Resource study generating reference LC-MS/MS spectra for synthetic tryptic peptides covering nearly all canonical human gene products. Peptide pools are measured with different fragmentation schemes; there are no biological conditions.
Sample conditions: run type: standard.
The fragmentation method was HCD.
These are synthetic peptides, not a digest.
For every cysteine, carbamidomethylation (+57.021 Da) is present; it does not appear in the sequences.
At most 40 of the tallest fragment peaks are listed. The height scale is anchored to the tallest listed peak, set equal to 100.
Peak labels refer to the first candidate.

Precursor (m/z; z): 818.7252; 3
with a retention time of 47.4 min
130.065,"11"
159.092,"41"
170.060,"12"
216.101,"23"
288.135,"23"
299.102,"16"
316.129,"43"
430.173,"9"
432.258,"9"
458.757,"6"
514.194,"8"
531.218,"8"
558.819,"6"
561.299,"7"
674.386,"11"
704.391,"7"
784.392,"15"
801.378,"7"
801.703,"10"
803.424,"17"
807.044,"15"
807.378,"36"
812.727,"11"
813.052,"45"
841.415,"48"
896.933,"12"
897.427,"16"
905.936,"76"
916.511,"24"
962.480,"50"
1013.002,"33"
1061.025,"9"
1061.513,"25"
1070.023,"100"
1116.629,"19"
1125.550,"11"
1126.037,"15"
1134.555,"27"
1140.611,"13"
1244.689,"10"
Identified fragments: [(432.258, "y3"), (561.299, "y4"), (674.386, "y5"), (803.424, "y6"), (916.511, "y7"), (458.757, "y7 2+"), (1116.629, "y9"), (558.819, "y9 2+"), (1244.689, "y10"), (784.392, "y12 2+"), (841.415, "y13 2+"), (905.936, "y14 2+"), (962.480, "y15 2+"), (1013.002, "y16 2+"), (1070.023, "y17 2+"), (1134.555, "y18 2+"), (316.129, "b2"), (430.173, "b3"), (531.218, "b4"), (896.933, "y14-H2O 2+"), (897.427, "y14-NH3 2+"), (1061.025, "y17-H2O 2+"), (1061.513, "y17-NH3 2+"), (1125.550, "y18-H2O 2+"), (1126.037, "y18-NH3 2+"), (514.194, "b4-NH3"), (288.135, "a2"), (812.727, "precursor-H2O 3+"), (813.052, "precursor-NH3 3+"), (159.092, "immonium W")]
Leading candidate: WENTLENCYQSILELEKER, 0.99
Modifications: only the fixed ones
Calculated monoisotopic mass: 2453.1533 Da
Matched intensity: 83%
Measured neutral mass: 2453.154 Da
Order not fixed by the main ion series: C8-Y9, S11-I12, K17-R19